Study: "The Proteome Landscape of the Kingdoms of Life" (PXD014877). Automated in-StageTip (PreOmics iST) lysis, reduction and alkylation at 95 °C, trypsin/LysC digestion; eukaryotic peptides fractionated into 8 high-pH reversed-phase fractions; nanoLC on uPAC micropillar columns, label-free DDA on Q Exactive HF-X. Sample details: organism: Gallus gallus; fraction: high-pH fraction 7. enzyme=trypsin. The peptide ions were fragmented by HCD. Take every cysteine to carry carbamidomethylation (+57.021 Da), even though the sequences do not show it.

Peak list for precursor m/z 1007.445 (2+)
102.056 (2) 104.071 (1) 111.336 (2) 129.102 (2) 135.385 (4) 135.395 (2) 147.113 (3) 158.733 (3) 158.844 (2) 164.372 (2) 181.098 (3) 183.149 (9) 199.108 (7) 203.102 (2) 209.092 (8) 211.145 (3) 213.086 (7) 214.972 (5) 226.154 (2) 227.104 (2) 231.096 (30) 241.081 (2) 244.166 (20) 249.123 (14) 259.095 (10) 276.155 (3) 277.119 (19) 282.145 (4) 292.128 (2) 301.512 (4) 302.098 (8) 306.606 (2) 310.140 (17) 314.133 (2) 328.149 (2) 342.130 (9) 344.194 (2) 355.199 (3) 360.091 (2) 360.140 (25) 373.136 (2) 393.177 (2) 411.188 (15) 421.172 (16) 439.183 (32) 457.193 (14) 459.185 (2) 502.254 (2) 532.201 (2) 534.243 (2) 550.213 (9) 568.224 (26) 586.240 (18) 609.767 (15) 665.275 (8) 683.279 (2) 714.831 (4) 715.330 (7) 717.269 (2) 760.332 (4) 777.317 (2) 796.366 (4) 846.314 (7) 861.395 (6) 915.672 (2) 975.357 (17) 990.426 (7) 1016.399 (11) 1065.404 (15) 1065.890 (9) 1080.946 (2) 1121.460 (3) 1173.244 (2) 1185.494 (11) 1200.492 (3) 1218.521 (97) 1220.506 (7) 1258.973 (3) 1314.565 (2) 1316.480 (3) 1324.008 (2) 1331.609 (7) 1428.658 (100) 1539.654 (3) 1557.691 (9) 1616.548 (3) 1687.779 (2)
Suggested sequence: EPTEEPLPMETEEEEPK - very high
Modified residues: none
Matched intensity: 69%
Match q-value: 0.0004
Protein: Transcription elongation regulator 1 (TCERG1, A0A8V0YLI3)
Organism: Gallus gallus
Precursor neutral mass: 2012.875 Da
Assigned peaks:
| m/z | ion |
|---|---|
| 102.056 | a1 |
| 129.102 | y1-18 |
| 147.113 | y1 |
| 183.149 | internal PL-28 |
| 199.108 | a2 |
| 203.102 | internal TE-28 |
| 209.092 | b2-18 |
| 211.145 | internal PL |
| 213.086 | internal TE-18 |
| 226.154 | y2-18 |
| 227.104 | b2 |
| 231.096 | internal TE |
| 241.081 | internal EE-18 |
| 244.166 | y2 |
| 259.095 | internal EE |
| 310.140 | b3-18 |
| 328.149 | b3 |
| 342.130 | internal TEE-18 |
| 355.199 | y3-18 |
| 360.140 | internal TEE |
| 439.183 | b4-18 |
| 457.193 | b4 |
| 502.254 | y4 |
| 568.224 | b5-18 |
| 586.240 | b5 |
| 609.767 | y10^2 |
| 665.275 | b6-18 |
| 683.279 | b6 |
| 714.831 | y12^2 |
| 715.330 | y12^2+i |
| 760.332 | y6 |
| 796.366 | b7 |
| 861.395 | y7 |
| 990.426 | y8 |
| 1121.460 | y9 |
| 1200.492 | y10-18 |
| 1218.521 | y10 |
| 1314.565 | y11-17 |
| 1331.609 | y11 |
| 1428.658 | y12 |
| 1557.691 | y13 |